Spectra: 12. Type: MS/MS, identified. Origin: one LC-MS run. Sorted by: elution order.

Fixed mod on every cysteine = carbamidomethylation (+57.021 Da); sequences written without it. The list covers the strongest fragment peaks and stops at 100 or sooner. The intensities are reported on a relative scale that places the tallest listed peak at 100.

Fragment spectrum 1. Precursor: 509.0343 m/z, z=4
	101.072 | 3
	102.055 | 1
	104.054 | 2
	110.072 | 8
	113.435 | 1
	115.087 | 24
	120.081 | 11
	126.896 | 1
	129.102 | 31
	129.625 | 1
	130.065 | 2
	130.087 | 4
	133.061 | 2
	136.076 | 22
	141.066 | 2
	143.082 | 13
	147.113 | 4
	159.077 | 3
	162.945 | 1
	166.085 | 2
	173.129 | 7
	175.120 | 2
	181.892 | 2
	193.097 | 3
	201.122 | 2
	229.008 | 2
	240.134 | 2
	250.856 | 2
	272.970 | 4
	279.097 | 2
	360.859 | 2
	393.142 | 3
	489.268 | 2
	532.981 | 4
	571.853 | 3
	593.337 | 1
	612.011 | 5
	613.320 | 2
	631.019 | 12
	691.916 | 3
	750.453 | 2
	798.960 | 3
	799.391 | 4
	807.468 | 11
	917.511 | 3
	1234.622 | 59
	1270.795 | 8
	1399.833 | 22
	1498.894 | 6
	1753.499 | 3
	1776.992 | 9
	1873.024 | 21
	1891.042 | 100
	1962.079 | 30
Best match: AAGGYDVEKNNSRIKLGLK, probability 0.99
Mods: none | Neutral mass: 2032.108 Da
Assigned peaks: 102.055 is immonium E; 115.087 is a2; 129.102 is y1-H2O; 130.087 is y1-NH3; 136.076 is immonium Y; 143.082 is b2; 147.113 is y1; 279.097 is int. YD; 393.142 is int. GGYD; 571.853 is y10++; 612.011 is y16+++; 631.019 is y17+++; 691.916 is y12-NH3++; 798.960 is y14-NH3++; 807.468 is y14++; 917.511 is y16++; 1270.795 is y11; 1399.833 is y12; 1498.894 is y13; 1776.992 is y15; 1873.024 is y17-H2O; 1891.042 is y17; 1962.079 is y18

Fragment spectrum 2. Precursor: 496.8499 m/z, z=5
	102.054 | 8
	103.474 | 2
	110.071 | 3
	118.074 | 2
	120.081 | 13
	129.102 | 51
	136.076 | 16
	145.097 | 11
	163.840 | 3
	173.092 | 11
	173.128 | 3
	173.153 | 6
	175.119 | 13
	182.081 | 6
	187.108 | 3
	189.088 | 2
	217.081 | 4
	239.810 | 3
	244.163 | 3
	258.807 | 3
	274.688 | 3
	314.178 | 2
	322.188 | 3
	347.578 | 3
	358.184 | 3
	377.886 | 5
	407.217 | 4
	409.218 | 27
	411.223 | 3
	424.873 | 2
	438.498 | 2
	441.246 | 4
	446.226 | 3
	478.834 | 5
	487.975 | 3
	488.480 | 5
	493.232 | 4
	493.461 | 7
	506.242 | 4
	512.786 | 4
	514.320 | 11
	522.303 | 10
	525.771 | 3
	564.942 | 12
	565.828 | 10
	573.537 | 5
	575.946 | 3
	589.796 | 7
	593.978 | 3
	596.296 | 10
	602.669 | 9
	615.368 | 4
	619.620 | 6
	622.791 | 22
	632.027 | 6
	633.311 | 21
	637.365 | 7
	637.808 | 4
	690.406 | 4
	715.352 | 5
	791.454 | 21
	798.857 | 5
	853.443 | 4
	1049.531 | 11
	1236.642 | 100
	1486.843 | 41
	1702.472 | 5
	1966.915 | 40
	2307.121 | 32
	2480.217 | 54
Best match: TAEKRLEGEDDPDRSMKLSFR, probability 0.90
Mods: none | Neutral mass: 2479.213 Da
Assigned peaks: 102.054 is immonium E; 120.081 is immonium F; 145.097 is a2; 173.092 is b2; 175.119 is y1; 322.188 is y2; 409.218 is y3; 512.786 is y8++; 522.303 is y4; 622.791 is b11++; 715.352 is int. PDRSMK; 1236.642 is y10; 2480.217 is prec

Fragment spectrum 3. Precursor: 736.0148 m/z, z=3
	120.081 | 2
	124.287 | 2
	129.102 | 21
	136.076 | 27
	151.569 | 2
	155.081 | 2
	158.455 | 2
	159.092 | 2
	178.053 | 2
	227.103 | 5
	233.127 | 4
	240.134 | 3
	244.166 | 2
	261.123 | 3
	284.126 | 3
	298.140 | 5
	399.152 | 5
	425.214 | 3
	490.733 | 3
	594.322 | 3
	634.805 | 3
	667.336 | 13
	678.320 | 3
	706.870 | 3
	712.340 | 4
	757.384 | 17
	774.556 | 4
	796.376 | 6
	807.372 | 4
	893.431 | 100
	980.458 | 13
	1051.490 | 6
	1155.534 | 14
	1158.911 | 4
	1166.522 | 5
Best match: YPAKPEAPGEDASPEELSRY, probability 0.90
Mods: none | Neutral mass: 2205.023 Da
Assigned peaks: 136.076 is immonium Y; 155.081 is int. PG; 233.127 is a2; 261.123 is b2; 298.140 is int. PEA; 399.152 is int. PGED; 425.214 is y3; 490.733 is y8++; 594.322 is int. PAKPEA; 667.336 is y5; 757.384 is b7; 796.376 is y6; 893.431 is y7; 980.458 is y8; 1051.490 is y9; 1155.534 is b11; 1166.522 is y10

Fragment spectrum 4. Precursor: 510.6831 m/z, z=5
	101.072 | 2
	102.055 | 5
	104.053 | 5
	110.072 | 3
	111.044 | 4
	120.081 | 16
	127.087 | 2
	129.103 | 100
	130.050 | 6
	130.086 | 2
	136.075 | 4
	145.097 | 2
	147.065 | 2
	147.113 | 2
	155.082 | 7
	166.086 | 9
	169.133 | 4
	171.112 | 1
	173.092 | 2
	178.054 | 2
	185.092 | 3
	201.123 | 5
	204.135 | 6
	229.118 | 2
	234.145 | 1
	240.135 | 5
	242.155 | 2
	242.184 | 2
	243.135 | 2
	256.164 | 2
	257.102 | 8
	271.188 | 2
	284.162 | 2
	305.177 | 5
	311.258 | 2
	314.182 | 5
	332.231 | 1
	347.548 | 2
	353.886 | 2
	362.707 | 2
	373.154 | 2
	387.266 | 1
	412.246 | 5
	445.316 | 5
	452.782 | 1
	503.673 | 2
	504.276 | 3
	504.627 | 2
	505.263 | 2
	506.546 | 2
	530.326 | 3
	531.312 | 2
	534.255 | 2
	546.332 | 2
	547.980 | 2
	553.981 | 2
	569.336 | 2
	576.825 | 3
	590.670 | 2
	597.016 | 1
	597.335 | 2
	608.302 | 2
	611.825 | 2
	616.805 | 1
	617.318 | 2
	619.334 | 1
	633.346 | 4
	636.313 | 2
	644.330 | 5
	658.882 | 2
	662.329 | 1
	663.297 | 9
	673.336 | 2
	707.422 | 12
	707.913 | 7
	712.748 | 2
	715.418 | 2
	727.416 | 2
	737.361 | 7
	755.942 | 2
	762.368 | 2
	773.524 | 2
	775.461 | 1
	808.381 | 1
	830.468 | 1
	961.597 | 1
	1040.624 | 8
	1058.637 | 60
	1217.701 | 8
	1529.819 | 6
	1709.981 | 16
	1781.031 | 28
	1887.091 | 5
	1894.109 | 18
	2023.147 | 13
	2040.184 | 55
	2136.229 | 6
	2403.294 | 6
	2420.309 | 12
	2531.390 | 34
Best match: (ac)-SEKFEVKDLNMKPGMSLKIKGK, probability 0.99
Mods: acetylation on the N-terminus | Neutral mass: 2548.379 Da
Assigned peaks: 102.055 is a1; 104.053 is immonium M; 120.081 is immonium F; 129.103 is y1-H2O; 130.050 is b1; 130.086 is y1-NH3; 147.113 is y1; 185.092 is b3-H2O++; 204.135 is y2; 332.231 is y3; 373.154 is int. PGMS; 387.266 is y7++; 445.316 is y4; 452.782 is y8++; 534.255 is b4; 553.981 is y15+++; 608.302 is b10-NH3++; 616.805 is b10++; 663.297 is b5; 762.368 is b6; 773.524 is y7; 830.468 is y15++; 961.597 is y9; 1040.624 is y10-H2O; 1058.637 is y10; 1887.091 is y17; 2403.294 is b21

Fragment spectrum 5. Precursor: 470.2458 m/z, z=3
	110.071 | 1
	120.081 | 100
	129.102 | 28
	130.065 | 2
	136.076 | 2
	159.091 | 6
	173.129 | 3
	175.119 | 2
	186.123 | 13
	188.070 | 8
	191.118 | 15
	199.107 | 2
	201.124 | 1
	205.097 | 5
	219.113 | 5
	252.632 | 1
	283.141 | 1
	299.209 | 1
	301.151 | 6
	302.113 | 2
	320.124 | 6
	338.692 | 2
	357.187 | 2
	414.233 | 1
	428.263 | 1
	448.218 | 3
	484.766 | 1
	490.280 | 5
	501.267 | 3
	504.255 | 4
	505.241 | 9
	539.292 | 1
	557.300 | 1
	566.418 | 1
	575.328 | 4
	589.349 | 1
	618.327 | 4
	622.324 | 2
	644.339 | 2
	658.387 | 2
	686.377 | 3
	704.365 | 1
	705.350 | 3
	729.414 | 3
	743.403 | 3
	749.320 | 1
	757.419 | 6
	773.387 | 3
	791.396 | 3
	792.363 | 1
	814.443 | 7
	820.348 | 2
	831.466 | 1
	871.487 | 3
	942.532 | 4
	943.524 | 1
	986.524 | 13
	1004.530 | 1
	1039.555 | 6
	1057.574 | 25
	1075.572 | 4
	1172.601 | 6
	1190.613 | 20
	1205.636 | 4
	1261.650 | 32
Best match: FAERVTSLGKDW, probability 0.99
Mods: none | Neutral mass: 1407.716 Da
Assigned peaks: 120.081 is immonium F; 159.091 is immonium W; 173.129 is int. VT-CO; 186.123 is int. GK; 191.118 is a2; 201.124 is int. VT; 205.097 is y1; 219.113 is b2; 252.632 is b4++; 299.209 is int. LGK; 301.151 is y5-NH3++; 302.113 is y2-H2O; 320.124 is y2; 357.187 is int. AER; 414.233 is int. LGKD; 448.218 is y3; 504.255 is b4; 505.241 is y4; 618.327 is y5; 622.324 is y11-H2O++; 704.365 is b6; 705.350 is y6; 773.387 is b7-H2O; 791.396 is b7; 1172.601 is y10-H2O; 1190.613 is y10; 1261.650 is y11

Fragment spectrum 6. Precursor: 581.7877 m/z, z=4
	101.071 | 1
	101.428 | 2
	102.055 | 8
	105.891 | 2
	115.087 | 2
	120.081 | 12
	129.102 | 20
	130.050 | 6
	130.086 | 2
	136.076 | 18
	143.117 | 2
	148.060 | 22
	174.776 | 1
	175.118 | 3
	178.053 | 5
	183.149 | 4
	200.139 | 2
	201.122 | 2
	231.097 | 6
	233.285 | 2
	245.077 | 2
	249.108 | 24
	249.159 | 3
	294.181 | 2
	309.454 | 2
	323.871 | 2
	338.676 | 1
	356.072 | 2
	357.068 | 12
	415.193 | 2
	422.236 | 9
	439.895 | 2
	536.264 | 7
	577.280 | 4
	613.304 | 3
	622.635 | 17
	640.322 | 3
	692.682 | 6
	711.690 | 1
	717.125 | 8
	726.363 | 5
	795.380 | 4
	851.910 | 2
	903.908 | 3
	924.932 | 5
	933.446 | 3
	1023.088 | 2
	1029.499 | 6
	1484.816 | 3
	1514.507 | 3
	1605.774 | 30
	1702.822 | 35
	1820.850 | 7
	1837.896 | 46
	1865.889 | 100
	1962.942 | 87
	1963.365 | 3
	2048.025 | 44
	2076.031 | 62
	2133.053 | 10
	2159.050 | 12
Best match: REEVRFPDRQYEPYPITE, probability 0.90
Mods: none | Neutral mass: 2323.122 Da
Assigned peaks: 101.071 is immonium Q; 102.055 is immonium E; 120.081 is immonium F; 130.050 is y1-H2O; 136.076 is immonium Y; 148.060 is y1; 231.097 is y2-H2O; 249.108 is y2; 415.193 is b3; 577.280 is prec-H2O++++; 622.635 is b14+++; 692.682 is b16+++; 726.363 is b17+++; 851.910 is b13++; 924.932 is b14-NH3++; 933.446 is b14++; 1605.774 is b12; 1702.822 is b13; 1837.896 is a14; 1865.889 is b14; 1962.942 is b15; 2048.025 is a16; 2076.031 is b16; 2159.050 is b17-H2O

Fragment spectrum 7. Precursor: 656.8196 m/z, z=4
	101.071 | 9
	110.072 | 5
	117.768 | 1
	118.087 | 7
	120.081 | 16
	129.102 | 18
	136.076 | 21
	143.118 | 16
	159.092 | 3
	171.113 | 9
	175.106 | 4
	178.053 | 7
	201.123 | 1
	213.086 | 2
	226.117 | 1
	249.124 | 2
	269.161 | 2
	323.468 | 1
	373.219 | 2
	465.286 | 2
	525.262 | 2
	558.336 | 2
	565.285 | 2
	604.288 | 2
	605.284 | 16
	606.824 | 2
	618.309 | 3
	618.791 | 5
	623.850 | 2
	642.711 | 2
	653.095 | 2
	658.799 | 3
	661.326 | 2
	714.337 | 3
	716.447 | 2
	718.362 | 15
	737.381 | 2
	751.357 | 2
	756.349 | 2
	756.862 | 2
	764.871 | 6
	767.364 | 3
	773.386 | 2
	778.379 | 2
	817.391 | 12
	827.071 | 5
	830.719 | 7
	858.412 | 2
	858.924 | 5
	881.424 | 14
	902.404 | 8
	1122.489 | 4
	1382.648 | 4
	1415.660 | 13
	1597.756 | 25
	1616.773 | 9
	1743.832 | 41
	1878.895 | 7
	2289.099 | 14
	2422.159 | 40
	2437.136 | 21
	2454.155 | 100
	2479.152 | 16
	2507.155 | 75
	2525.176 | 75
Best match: VAWRTQCQNRDLSQYIRNCGV, probability 0.90
Mods: only the fixed ones | Neutral mass: 2623.249 Da
Assigned peaks: 101.071 is immonium Q; 118.087 is y1; 136.076 is immonium Y; 143.118 is a2; 159.092 is immonium W; 171.113 is b2; 175.106 is y2; 201.123 is int. LS; 605.284 is y5; 718.362 is y6; 756.349 is b12-NH3++; 764.871 is b12++; 817.391 is b19+++; 881.424 is y7; 1415.660 is b11; 1597.756 is b13-H2O; 1743.832 is b14; 2437.136 is y19-NH3; 2454.155 is y19; 2507.155 is b20; 2525.176 is y20

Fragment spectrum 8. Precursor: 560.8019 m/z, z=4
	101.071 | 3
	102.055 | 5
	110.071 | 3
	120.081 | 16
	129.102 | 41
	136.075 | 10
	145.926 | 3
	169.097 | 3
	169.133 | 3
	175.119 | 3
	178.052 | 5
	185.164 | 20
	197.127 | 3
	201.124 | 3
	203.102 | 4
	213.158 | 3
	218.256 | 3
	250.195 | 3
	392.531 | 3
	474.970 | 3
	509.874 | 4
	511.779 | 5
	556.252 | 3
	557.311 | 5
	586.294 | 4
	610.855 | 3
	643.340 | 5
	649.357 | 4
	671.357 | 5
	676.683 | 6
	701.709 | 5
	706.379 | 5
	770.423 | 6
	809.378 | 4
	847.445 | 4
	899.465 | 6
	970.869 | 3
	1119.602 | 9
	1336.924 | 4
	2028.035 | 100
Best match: VITEEEKNFKAFASLRMAR, probability 0.90
Mods: none | Neutral mass: 2239.178 Da
Assigned peaks: 102.055 is immonium E; 120.081 is immonium F; 175.119 is y1; 185.164 is a2; 213.158 is b2; 511.779 is y9++; 649.357 is y11++; 676.683 is y17+++; 706.379 is y12++; 770.423 is y13++; 899.465 is y15++; 2028.035 is y17

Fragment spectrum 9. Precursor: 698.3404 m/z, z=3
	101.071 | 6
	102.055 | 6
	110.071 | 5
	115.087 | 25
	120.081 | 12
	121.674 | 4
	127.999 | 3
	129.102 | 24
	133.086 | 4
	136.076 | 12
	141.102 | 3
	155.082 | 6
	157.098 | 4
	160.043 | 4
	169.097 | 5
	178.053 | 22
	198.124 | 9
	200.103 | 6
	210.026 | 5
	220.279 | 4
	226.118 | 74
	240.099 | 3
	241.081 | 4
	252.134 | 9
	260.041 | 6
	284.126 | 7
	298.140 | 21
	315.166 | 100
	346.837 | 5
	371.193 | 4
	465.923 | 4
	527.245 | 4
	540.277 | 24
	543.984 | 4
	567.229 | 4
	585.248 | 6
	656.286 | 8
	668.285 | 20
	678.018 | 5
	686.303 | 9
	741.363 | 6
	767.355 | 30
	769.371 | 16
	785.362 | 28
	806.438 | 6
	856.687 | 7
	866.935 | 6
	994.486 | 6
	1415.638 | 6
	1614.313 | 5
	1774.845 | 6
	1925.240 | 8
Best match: PGEATETVPATEQELPQPQA, probability 0.90
Mods: none | Neutral mass: 2091.999 Da
Assigned peaks: 101.071 is immonium Q; 102.055 is immonium E; 141.102 is int. PA-CO; 155.082 is b2; 169.097 is int. PA; 198.124 is int. PQ-CO; 200.103 is y2-H2O; 226.118 is int. PQ; 284.126 is b3; 298.140 is y3-NH3; 315.166 is y3; 371.193 is int. QEL; 527.245 is int. PATEQ; 540.277 is y5; 585.248 is b6; 656.286 is int. PATEQE; 668.285 is b7-H2O; 686.303 is b7; 767.355 is b8-H2O; 785.362 is b8

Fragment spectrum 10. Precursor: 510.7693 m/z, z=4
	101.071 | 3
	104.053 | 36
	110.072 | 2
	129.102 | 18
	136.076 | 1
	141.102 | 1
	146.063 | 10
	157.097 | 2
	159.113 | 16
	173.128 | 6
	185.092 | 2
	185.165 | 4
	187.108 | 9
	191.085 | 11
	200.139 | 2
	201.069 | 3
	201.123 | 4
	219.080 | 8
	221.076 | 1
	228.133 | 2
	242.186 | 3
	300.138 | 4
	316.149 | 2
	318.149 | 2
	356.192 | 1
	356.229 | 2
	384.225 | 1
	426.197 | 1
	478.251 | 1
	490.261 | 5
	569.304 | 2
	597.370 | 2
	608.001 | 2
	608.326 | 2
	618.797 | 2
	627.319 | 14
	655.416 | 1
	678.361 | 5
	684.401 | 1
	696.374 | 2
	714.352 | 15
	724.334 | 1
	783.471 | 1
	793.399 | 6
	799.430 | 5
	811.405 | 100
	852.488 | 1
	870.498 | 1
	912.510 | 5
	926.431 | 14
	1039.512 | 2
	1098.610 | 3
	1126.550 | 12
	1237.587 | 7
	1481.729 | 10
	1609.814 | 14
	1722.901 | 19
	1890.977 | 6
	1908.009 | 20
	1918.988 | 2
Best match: MSVLKNLQSLDPSHRISD, probability 0.99
Mods: none | Neutral mass: 2039.048 Da
Assigned peaks: 101.071 is immonium Q; 104.053 is immonium M; 110.072 is immonium H; 157.097 is int. PS-CO; 159.113 is int. SV-CO; 173.128 is int. SL-CO; 185.092 is int. PS; 187.108 is int. SV; 191.085 is a2; 200.139 is int. NL-CO; 201.069 is b2-H2O; 201.123 is int. SL; 219.080 is b2; 221.076 is y2; 228.133 is int. NL; 242.186 is int. LK; 300.138 is b3-H2O; 316.149 is y3-H2O; 318.149 is b3; 356.192 is int. NLQ; 356.229 is int. LKN; 478.251 is int. PSHR; 490.261 is y4; 608.001 is y16+++; 618.797 is y11-H2O++; 627.319 is y5; 714.352 is y6; 793.399 is y7-H2O; 811.405 is y7; 926.431 is y8; 1039.512 is y9; 1126.550 is y10; 1237.587 is y11-NH3; 1481.729 is y13; 1609.814 is y14; 1722.901 is y15

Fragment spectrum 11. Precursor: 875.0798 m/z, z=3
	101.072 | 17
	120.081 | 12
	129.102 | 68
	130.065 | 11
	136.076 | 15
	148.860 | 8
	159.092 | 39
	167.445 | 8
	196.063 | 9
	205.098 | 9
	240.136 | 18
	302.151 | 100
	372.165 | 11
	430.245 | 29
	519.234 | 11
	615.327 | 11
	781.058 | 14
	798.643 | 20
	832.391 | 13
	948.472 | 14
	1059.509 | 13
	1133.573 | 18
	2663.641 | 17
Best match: KNQSQGYNQWQQGQFWGQKPW, probability 0.90
Mods: none | Neutral mass: 2622.218 Da
Assigned peaks: 101.072 is immonium Q; 120.081 is immonium F; 136.076 is immonium Y; 159.092 is immonium W; 205.098 is y1; 302.151 is y2; 372.165 is int. WGQ; 430.245 is y3; 519.234 is int. GQFW; 615.327 is y5; 948.472 is y7; 1059.509 is y8-NH3

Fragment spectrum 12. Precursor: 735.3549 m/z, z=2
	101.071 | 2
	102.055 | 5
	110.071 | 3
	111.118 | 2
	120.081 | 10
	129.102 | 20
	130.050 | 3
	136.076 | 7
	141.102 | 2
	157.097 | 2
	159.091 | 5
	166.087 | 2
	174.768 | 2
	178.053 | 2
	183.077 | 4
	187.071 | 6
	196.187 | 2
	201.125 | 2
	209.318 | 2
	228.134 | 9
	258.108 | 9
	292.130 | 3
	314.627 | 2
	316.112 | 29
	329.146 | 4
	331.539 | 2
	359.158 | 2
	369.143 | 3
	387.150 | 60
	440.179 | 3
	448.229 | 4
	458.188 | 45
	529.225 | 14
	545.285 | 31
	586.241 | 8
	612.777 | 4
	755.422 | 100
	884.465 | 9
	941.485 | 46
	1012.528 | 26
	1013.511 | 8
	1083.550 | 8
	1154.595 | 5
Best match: (ac)-SADAAAGEPLPRLC, probability 0.99
Mods: acetylation on the N-terminus | Neutral mass: 1468.695 Da
Assigned peaks: 102.055 is a1; 130.050 is b1; 183.077 is b2-H2O; 187.071 is int. AD; 258.108 is int. ADA; 292.130 is y2; 316.112 is b3; 329.146 is int. ADAA; 369.143 is b4-H2O; 387.150 is b4; 440.179 is b5-H2O; 448.229 is y3; 458.188 is b5; 529.225 is b6; 545.285 is y4; 586.241 is b7; 755.422 is y6; 884.465 is y7; 941.485 is y8; 1012.528 is y9; 1083.550 is y10; 1154.595 is y11

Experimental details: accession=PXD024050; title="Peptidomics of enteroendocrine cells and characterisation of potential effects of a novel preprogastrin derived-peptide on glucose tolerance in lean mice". Biological source: Mus musculus. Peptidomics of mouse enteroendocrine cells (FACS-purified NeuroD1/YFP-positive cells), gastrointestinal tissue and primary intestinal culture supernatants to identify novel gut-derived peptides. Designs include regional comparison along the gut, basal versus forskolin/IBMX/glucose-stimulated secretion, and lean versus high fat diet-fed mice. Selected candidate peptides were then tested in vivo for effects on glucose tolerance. Prep note: protease digestion skipped. Spectra were acquired on Q Exactive.